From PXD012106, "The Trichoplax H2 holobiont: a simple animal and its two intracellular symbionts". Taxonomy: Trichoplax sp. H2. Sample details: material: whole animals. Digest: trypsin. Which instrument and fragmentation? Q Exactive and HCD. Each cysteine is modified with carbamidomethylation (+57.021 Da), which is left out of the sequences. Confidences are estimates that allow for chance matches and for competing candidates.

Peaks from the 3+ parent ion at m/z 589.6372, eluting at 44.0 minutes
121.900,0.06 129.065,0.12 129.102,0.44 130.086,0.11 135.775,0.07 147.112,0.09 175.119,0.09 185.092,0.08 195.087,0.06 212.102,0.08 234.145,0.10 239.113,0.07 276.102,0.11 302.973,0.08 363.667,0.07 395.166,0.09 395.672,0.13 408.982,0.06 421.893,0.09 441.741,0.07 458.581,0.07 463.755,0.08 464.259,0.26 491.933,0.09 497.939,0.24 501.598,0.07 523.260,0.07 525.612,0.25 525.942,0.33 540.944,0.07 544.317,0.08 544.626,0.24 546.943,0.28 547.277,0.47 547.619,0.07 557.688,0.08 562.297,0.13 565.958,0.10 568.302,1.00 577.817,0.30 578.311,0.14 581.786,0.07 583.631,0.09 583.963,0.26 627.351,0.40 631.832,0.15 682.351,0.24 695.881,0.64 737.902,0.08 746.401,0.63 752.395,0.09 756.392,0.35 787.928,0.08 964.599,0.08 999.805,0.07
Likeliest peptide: AGM(ox)THVLREPDRPGSK
Reliability: 99%
Modified residues: oxidation on M3
Elemental formula: C73H123N25O24S
Explained intensity: 55%
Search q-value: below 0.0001
Neutral mass: 1765.890 Da
Stretches of unproven order: L7-R8, P10-D11, R12-G14
Annotated peaks: b2 = 129.065, y1-H2O = 129.102, y1-NH3 = 130.086, y1 = 147.112, b3-CH4SO = 212.102, y2 = 234.145, b3 = 276.102, b8(2+) = 441.741, y13(3+) = 497.939, int(PDRPG) = 523.260, y5 = 544.317, y15(3+) = 565.958, prec-CH4SO(3+) = 568.302, y10(2+) = 577.817, prec-H2O(3+) = 583.631, prec-NH3(3+) = 583.963, y11(2+) = 627.351, y12(2+) = 695.881, y13-NH3(2+) = 737.902, y13(2+) = 746.401, y7 = 756.392